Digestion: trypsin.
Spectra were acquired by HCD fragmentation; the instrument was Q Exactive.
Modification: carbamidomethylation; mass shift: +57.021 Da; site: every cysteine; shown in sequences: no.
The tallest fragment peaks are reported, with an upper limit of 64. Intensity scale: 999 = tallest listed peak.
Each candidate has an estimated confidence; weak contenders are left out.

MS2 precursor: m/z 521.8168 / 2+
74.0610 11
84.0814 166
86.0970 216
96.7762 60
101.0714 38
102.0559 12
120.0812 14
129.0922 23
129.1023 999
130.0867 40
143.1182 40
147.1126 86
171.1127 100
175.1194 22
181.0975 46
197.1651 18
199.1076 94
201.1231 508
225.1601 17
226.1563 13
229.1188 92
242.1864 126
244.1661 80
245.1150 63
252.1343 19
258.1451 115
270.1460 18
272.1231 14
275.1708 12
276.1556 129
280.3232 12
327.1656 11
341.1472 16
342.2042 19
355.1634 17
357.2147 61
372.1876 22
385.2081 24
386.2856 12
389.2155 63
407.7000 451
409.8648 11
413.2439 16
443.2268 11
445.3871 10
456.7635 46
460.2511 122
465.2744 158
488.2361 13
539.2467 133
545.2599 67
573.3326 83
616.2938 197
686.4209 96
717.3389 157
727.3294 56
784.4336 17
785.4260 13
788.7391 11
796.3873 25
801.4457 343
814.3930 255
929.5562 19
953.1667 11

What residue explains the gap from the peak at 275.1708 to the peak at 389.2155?
The gap amounts to 114.0447; the matching residue is asparagine (N) at residue mass 114.0429.

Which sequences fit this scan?
1. LKDLLANQK - 0.99

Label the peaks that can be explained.
y1 +K (147.1126) | y2 +Q (275.1708) | y3 +N (389.2155) | y4 +A (460.2511) | y5 +L (573.3326) | y6 +L (686.4209) | y7 +D (801.4457) | y8^2+ +K (465.2744) | b2 +LK (242.1864) | b3 +D (357.2147) | y1-H2O (129.1023) | y1-NH3 (130.0867) | y2-NH3 (258.1451) | y3-NH3 (372.1876) | y4-NH3 (443.2268) | y8-NH3^2+ (456.7635) | b2-NH3 (225.1601) | int. DLL (342.2042) | immonium K-NH3 (84.0814) | immonium L/I (86.0970) | immonium Q (101.0714)

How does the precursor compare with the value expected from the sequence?
Computed m/z 521.8164, giving +0.8 ppm error.